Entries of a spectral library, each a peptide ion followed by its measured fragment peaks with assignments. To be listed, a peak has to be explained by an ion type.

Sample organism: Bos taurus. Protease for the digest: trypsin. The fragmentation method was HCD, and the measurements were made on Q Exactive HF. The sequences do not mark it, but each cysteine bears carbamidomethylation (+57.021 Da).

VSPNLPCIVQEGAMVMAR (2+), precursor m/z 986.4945
(175.1187 4) <y1>
(183.1491 3) <int(LP-CO)>
(184.1078 4) <int(PN-CO)>
(211.1437 5) <int(LP)>
(212.1029 46) <int(PN)>
(229.1295 6) <y2-NH3>
(258.0910 6) <int(PC)>
(299.1354 4) <int(SPN)>
(325.1870 19) <int(PNL)>
(371.1743 7) <int(LPC)>
(377.1947 4) <y3>
(398.2024 5) <b4>
(412.2180 8) <int(SPNL)>
(470.2426 5) <int(PCIV)>
(476.2597 3) <y4>
(483.2918 5) <a5>
(511.2866 9) <b5>
(731.3531 11) <y13^2+>
(735.3618 11) <y7>
(787.8968 3) <y14^2+>
(864.4061 9) <y8>
(893.4459 5) <y16^2+>
(992.4628 17) <y9>
(1091.5297 20) <y10>
(1204.6211 8) <y11>
(1364.6467 8) <y12>
(1444.6819 3) <y13-NH3>
(1461.7004 100) <y13>
(1574.7859 5) <y14>
(1688.8398 3) <y15>
Confidence: confident

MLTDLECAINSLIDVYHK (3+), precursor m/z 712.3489
(110.0714 16) <immonium H>
(133.0436 8) <immonium C(cam)>
(136.0758 7) <immonium Y>
(147.1130 7) <y1>
(201.1233 7) <int(SL)>
(215.1384 7) <int(LT)>
(217.0825 11) <int(TD)>
(217.1367 100) <a2>
(232.0750 10) <int(CA)>
(243.1337 9) <int(LE)>
(245.1318 25) <b2>
(266.1609 13) <y2-H2O>
(284.1718 29) <y2>
(301.1286 9) <int(YH)>
(330.1647 15) <int(LTD)>
(447.2341 21) <y3>
(459.2094 10) <int(TDLE)>
(461.2056 10) <b4>
(546.3006 19) <y4>
(574.2903 7) <b5>
(643.3207 9) <y5-H2O>
(661.3273 31) <y5>
(703.3273 8) <b6>
(774.4116 22) <y6>
(887.4982 14) <y7>
(916.3873 7) <b8-H2O>
(974.5281 19) <y8>
(1071.5437 9) <y9-NH3>
Confidence: probable